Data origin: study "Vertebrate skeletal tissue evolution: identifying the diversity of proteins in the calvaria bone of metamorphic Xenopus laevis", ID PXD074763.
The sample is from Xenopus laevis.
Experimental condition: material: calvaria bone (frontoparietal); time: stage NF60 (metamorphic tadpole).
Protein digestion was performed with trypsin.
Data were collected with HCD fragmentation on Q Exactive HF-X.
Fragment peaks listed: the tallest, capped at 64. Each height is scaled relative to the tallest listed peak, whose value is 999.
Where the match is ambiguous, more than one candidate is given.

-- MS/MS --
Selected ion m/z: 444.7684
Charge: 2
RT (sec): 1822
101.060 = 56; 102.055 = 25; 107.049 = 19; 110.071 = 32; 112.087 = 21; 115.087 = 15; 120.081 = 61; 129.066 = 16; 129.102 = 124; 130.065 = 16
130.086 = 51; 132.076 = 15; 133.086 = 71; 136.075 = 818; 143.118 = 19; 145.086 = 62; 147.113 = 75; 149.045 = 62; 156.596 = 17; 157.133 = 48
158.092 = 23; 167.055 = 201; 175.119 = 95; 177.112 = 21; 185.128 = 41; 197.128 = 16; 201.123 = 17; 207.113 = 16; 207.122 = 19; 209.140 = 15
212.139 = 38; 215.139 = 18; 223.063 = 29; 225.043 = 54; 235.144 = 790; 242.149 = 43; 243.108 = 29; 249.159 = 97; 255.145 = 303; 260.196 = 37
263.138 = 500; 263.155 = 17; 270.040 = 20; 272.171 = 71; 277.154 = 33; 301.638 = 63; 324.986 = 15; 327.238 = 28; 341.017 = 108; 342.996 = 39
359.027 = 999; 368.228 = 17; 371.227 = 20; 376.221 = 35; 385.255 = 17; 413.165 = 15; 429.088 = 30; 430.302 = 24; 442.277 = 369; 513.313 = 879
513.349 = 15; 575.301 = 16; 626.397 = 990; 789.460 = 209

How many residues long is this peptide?
8 residues in total.

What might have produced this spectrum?
VYIAGLPR 99%

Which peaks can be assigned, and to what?
y1 175.119
y2 272.171
y3 385.255
y4 442.277
y5 513.313
y6 626.397
y7 789.460
b2 263.138
b3 376.221
y1-NH3 158.092
y2-NH3 255.145
y3-NH3 368.228
a2 235.144
AG internal 129.066
IA-CO internal 157.133
IA internal 185.128
IAG internal 242.149
YI-CO internal 249.159
YI internal 277.154
imm R-NH3 112.087
imm Y 136.075

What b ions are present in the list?
b2 and b3.

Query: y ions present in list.
y1, y2, y3, y4, y5, y6 and y7.